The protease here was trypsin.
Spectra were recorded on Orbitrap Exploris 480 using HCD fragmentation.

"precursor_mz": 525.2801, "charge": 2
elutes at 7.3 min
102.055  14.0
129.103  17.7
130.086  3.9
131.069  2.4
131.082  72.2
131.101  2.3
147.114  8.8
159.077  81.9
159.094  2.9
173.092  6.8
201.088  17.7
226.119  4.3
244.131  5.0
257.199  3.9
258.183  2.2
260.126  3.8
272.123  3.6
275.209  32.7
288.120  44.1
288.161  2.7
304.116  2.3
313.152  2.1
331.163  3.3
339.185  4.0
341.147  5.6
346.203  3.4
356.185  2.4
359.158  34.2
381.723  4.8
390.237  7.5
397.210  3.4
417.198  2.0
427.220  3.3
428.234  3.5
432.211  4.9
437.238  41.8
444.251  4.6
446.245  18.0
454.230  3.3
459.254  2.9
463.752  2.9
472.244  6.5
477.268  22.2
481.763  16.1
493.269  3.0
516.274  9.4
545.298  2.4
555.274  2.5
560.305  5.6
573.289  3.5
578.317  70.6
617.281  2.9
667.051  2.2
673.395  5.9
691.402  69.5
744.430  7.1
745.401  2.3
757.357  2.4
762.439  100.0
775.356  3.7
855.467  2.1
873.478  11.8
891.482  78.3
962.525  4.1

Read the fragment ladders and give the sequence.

The 2+ precursor at m/z 525.2801 corresponds to a neutral mass of 1048.546 Da.

y-ion ladder, read starting at the C-terminus, from H2O plus a proton (19.018):
y1 147.114: +128.096 = K
y2 275.209: +128.095 = K
y3 390.237: +115.028 = D
y4 477.268: +87.031 = S
y5 578.317: +101.049 = T
y6 691.402: +113.085 = L/I
y7 762.439: +71.037 = A
y8 891.482: +129.043 = E
y9 962.525: +71.043 = A
Between the last y ion and the whole peptide (MH+): 87.03 = S

Reading the b ions from the N-terminus, with a proton (1.007) as the start:
b2 159.077: +158.070 = maybe A + S, or G + T; order not shown
b3 288.120: +129.043 = E
b4 359.158: +71.038 = A
b5 472.244: +113.086 = L/I
b6 573.289: +101.045 = T
b8 775.356: +202.067 = maybe A + M, or C + V, or D + S; order not shown
From the end of the b ladder to the whole peptide (MH+, less water): 256.19 = a gap consistent with K + K

The match is SAEALTSDKK (calculated mass 1048.540 Da). The mass differences alone cannot distinguish L from I.

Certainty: almost certain
Fragment ions: 102.055 imm(E), 129.103 y1-H2O+, 130.086 y1-NH3+, 131.082 a2+, 147.114 y1+, 159.077 b2+, 173.092 internal AE-CO, 201.088 internal AE, 244.131 internal DK, 257.199 y2-H2O+, 258.183 y2-NH3+, 260.126 a3+, 272.123 internal AEA, 275.209 y2+, 288.120 b3+, 304.116 internal TSD, 331.163 a4+, 341.147 b4-H2O+, 346.203 y6++, 359.158 b4+, 381.723 y7++, 390.237 y3+, 417.198 internal LTSD, 432.211 internal TSDK, 437.238 y8-H2O++, 444.251 a5+, 446.245 y8++, 454.230 b5-H2O+, 459.254 y4-H2O+, 472.244 b5+, 477.268 y4+, 481.763 y9++, 516.274 p-H2O++, 545.298 a6+, 555.274 b6-H2O+, 560.305 y5-H2O+, 573.289 b6+, 578.317 y5+, 673.395 y6-H2O+, 691.402 y6+, 744.430 y7-H2O+, 762.439 y7+, 775.356 b8+, 873.478 y8-H2O+, 891.482 y8+, 962.525 y9+